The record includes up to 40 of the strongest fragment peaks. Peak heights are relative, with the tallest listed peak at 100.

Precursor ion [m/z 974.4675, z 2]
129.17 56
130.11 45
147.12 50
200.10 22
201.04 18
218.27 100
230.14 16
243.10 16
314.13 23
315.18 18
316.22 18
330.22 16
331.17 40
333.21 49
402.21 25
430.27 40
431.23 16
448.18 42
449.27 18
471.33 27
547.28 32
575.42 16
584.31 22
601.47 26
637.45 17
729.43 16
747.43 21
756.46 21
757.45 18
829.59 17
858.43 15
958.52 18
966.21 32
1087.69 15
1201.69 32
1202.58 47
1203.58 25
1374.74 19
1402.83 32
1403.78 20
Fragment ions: y2+ +AK = 218.27; y3+ +D = 333.21; y4+ +D = 448.18; y5+ +V = 547.28; y7+ +AE = 747.43; b3+ +SSR = 331.17; b4+ +V = 430.27; b8+ = 756.46; b10+ +TT = 958.52; b12+ +QD = 1201.69; b12++ = 601.47; y1-H2O+ = 129.17; y2-H2O+ = 200.10; y3-NH3+ = 316.22; y7-H2O+ = 729.43; b3-NH3+ = 314.13; a4+ = 402.21; y1+ or a2+ = 147.12; y4+ iso1 = 449.27
Candidate: SSRVPTGATTQDAEVDDAK
Probability correct: 99%
Not ruled out: none in contention
Modifications: none | Elemental formula: C78H130N24O34 | Monoisotopic mass: 1946.9181 Da | Precursor error: +1.2 ppm | Matched intensity: 58% | Bond coverage: 9 of 18 | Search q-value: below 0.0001 | Protein match: L-asparaginase 2 (ansB, P00805) | Location: 292-310 | Taxon: Escherichia coli | Precursor neutral mass: 1946.920 Da | Order not shown by the fragments: S1-R3, P5-A8, Q11-D12, A13-E14, A18-K19

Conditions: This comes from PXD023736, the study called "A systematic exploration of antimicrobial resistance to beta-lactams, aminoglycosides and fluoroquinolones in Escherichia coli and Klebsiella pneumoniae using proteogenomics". Species of origin: Escherichia coli. Cleaved with trypsin. Mass spectrometer: Orbitrap Fusion Lumos. Fragmentation method: HCD. MS2 resolution: low (0.5 m/z tolerance).